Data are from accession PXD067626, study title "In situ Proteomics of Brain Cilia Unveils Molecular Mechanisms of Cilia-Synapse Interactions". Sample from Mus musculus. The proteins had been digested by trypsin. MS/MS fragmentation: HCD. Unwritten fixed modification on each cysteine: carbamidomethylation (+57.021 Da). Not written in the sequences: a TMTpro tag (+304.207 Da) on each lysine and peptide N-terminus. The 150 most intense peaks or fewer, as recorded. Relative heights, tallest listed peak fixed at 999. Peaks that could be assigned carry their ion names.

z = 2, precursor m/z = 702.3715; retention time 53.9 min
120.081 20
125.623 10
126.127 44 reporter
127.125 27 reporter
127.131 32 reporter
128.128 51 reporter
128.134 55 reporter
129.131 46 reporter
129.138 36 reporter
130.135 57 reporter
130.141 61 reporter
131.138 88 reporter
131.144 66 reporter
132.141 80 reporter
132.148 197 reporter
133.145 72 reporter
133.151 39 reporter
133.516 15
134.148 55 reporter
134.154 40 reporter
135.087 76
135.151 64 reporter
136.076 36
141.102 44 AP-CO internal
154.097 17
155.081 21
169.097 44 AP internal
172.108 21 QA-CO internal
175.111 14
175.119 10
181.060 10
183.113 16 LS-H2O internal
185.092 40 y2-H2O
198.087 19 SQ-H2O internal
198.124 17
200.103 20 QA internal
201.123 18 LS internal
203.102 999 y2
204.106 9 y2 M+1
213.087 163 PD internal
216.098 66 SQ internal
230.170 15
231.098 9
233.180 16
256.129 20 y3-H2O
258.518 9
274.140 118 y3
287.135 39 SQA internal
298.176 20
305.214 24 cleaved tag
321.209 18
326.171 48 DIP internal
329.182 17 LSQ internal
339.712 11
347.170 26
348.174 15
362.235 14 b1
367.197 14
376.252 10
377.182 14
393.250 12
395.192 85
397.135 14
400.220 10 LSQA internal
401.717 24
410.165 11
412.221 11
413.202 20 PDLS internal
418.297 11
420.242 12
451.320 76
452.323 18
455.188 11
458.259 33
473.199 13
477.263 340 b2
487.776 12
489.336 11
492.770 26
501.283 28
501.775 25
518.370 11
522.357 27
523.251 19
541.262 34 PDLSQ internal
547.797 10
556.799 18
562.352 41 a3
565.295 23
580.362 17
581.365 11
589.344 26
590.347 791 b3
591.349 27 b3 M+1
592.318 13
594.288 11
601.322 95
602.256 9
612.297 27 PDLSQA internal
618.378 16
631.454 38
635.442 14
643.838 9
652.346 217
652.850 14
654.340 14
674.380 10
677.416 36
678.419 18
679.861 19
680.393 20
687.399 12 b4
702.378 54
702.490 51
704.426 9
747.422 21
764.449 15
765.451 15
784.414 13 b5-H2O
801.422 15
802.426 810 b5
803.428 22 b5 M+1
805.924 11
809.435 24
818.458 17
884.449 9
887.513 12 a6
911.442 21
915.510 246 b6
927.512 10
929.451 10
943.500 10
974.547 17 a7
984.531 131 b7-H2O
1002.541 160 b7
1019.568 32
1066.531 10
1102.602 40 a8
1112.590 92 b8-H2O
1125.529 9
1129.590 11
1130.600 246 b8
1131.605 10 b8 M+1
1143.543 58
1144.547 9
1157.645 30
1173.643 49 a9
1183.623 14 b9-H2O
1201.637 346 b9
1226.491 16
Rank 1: GDIPDLSQAPS (confidence 0.99)
Modifications: only the fixed ones
Chemical formula: C54[13C]7H99N13[15N]2O22
Calculated monoisotopic mass: 1402.7265 Da
Bond coverage: 9 of 10
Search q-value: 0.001
Species: Mus musculus
Neutral mass: 1402.728 Da
Order not shown by the fragments: P10-S11